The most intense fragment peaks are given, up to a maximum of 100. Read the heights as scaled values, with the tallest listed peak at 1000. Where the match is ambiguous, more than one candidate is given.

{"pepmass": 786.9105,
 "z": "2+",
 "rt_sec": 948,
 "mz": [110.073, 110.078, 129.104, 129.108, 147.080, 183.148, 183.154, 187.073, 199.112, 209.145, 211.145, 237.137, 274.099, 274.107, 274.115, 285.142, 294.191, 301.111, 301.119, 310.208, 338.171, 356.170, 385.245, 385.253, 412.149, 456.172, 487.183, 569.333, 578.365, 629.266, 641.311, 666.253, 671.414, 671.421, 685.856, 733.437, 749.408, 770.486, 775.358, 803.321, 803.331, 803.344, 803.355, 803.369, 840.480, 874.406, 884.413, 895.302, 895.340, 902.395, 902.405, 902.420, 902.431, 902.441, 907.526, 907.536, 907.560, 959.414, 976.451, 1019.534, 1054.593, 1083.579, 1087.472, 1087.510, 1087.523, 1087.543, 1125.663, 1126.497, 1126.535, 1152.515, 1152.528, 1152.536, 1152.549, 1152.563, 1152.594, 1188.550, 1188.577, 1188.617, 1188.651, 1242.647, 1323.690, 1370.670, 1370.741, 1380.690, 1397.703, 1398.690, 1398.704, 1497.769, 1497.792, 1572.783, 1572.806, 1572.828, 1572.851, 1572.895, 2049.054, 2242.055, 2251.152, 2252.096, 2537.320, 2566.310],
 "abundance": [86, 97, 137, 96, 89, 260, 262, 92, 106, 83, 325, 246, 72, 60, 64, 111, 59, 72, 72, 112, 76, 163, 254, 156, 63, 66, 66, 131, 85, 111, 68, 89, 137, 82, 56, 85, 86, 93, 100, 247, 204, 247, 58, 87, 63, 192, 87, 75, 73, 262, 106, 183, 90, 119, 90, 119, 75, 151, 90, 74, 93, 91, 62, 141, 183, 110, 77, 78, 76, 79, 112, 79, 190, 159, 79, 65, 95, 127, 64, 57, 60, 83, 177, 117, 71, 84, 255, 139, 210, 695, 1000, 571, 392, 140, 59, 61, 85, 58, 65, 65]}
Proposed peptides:
1. SSSGEAFHVGKTPIVG: firm, 99%
PTMs: none
Chemical formula: C69H109N19O23
Theoretical neutral mass: 1571.7944 Da
Mass error: +7.7 ppm
Protein: Alpha-2-HS-glycoprotein (AHSG, P12763)
Protein's organism: Bos taurus
Neutral mass: 1571.806 Da
Residues the ladder does not order: S1-E5, P13-I14
Peak assignments: {"110.073": "immonium H", "147.080": "a2", "301.111": "b4-H2O", "385.245": "y4", "666.253": "b7", "671.414": "y7", "749.408": "b15^2+", "770.486": "y8", "803.331": "b8", "874.406": "a9", "884.413": "b9-H2O", "902.405": "b9", "907.536": "y9", "959.414": "b10", "1054.593": "y10", "1087.523": "b11", "1125.663": "y11", "1188.577": "b12", "1380.690": "b14-H2O", "1398.704": "b14", "1497.769": "b15", "1572.806": "prec"}

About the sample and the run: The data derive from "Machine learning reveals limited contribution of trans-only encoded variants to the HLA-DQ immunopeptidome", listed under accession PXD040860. Biological source: Homo sapiens. Sample preparation did not include digestion with a protease. Measured on TripleTOF 5600.